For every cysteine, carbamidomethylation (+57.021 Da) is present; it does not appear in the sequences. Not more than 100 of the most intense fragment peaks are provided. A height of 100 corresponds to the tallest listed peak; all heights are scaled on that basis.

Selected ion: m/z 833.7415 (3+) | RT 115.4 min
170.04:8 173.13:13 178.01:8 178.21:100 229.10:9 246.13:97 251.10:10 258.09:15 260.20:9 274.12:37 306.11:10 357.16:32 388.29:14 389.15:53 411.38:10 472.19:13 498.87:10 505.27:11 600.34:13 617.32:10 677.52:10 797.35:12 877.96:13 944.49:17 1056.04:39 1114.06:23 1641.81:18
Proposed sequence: CLDPCVISQEMMEKYNIKLK [0.90]
Intensity explained: 55%
Bonds covered: 6 of 19
Precursor neutral mass: 2498.203 Da
Annotation:
ion	m/z
a2	246.13
internal-PC	258.09
y2	260.20
b2	274.12
internal-PCV	357.16
y3	388.29
b3	389.15
internal-DPCV	472.19
y14 2+	877.96
y17 2+	1056.04
y13	1641.81

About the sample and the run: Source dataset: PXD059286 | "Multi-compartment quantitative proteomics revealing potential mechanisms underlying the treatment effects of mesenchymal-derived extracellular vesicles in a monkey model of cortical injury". Sample species: Macaca mulatta. Aged female rhesus monkeys received a cortical injury to the hand area of primary motor cortex and were given intravenous vehicle (PBS) or mesenchymal stromal cell-derived extracellular vesicles; brain tissue, CSF and plasma proteomes were profiled over time. These runs are depleted plasma collected 14 days after injury, before the second infusion, from six monkeys. Protease for the digest: trypsin. The instrument was Orbitrap Fusion Lumos, and the fragmentation method was HCD.